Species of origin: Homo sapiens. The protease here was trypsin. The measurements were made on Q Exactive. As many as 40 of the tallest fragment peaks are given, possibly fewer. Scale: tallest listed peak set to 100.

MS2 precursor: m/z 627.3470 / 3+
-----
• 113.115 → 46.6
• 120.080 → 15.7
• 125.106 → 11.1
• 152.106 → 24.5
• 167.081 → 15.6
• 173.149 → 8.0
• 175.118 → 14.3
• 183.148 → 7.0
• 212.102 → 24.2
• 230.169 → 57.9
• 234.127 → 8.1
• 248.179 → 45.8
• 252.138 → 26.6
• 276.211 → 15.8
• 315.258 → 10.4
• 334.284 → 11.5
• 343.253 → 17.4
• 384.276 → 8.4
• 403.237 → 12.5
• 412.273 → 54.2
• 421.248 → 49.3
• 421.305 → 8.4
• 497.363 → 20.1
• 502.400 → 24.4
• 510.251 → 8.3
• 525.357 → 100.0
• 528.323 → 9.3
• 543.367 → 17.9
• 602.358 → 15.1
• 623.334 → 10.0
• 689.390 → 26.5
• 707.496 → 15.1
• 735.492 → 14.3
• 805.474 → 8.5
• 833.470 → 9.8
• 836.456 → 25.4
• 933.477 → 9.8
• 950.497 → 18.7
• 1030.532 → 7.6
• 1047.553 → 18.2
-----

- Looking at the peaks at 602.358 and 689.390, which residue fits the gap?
  The peaks are 87.032 apart, matching serine (S) with residue mass 87.032.

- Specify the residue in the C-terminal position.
  Arginine, i.e. R.

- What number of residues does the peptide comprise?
  It has 14 residues.

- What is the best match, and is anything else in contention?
  * [TMT6plex]-IS[Phospho]LPLPNFSSLNLR 99%

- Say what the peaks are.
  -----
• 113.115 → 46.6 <?>
• 120.080 → 15.7 <immonium F>
• 125.106 → 11.1 <?>
• 152.106 → 24.5 <?>
• 167.081 → 15.6 <?>
• 173.149 → 8.0 <?>
• 175.118 → 14.3 <y1>
• 183.148 → 7.0 <?>
• 212.102 → 24.2 <int(PN)>
• 230.169 → 57.9 <tag ion>
• 234.127 → 8.1 <?>
• 248.179 → 45.8 <?>
• 252.138 → 26.6 <?>
• 276.211 → 15.8 <?>
• 315.258 → 10.4 <a1>
• 334.284 → 11.5 <?>
• 343.253 → 17.4 <b1>
• 384.276 → 8.4 <?>
• 403.237 → 12.5 <?>
• 412.273 → 54.2 <b2-98>
• 421.248 → 49.3 <?>
• 421.305 → 8.4 <?>
• 497.363 → 20.1 <?>
• 502.400 → 24.4 <?>
• 510.251 → 8.3 <b2>
• 525.357 → 100.0 <b3-98>
• 528.323 → 9.3 <?>
• 543.367 → 17.9 <?>
• 602.358 → 15.1 <y5>
• 623.334 → 10.0 <b3>
• 689.390 → 26.5 <y6>
• 707.496 → 15.1 <?>
• 735.492 → 14.3 <b5-98>
• 805.474 → 8.5 <a5>
• 833.470 → 9.8 <b5>
• 836.456 → 25.4 <y7>
• 933.477 → 9.8 <y8-17>
• 950.497 → 18.7 <y8>
• 1030.532 → 7.6 <y9-17>
• 1047.553 → 18.2 <y9>
-----